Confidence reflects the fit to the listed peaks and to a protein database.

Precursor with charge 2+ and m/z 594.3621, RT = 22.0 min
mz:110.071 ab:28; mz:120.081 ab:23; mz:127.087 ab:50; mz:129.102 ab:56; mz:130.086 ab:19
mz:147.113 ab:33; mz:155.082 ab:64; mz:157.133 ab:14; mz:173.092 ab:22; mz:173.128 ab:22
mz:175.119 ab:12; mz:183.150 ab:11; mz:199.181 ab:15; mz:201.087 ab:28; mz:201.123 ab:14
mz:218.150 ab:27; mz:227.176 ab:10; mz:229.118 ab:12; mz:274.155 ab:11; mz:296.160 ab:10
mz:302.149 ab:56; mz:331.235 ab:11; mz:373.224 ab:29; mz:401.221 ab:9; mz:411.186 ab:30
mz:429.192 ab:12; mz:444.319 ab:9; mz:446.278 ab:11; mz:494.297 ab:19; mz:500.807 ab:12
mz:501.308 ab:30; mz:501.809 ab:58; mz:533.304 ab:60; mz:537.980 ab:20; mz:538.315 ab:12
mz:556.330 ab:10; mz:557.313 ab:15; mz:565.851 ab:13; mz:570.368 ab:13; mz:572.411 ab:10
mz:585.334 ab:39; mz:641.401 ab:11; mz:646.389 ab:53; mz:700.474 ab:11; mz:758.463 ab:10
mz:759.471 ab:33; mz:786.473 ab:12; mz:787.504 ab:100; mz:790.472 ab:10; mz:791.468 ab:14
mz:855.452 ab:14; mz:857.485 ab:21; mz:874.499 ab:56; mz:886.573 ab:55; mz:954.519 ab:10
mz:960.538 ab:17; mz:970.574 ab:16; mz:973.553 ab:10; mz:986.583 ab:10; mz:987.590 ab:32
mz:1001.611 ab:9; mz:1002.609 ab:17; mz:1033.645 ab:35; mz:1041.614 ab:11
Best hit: GPFVSQKLLAK - almost certain, 99%
Modified residues: none
Mass error: +1.9 ppm
Matched intensity: 45%
Source protein: Small ribosomal subunit protein uS19 (rpsS, B2UMT6)
Protein positions: 8-18
Species: Akkermansia muciniphila
Neutral mass: 1186.710 Da
Fragment ions: 120.081 immonium F, 127.087 a2, 129.102 y1-18, 130.086 y1-17, 147.113 y1, 155.082 b2, 201.123 y2-17, 218.150 y2, 274.155 a3, 302.149 b3, 331.235 y3, 373.224 a4, 401.221 b4, 444.319 y4, 565.851 y10^2, 572.411 y5, 700.474 y6, 787.504 y7, 857.485 b8, 886.573 y8, 970.574 b9, 1033.645 y9, 1041.614 b10
Probable second peptide in the scan: EALDLLSGNKK, 2+, precursor 594.34. Ions: 201.087 b2, 533.304 y5, 646.389 y6, 759.471 y7, 874.499 y8, 987.590 y9

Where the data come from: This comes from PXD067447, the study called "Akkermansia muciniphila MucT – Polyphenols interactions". The sample under study is from Akkermansia muciniphila ATCC BAA-835. The sample: strain: MucT (ATCC BAA-835); material: cells; medium: basal medium; treatment: vehicle control; time: 12 h. Enzyme used for proteolysis: trypsin. Instrument: Orbitrap Exploris 480; fragmentation: HCD.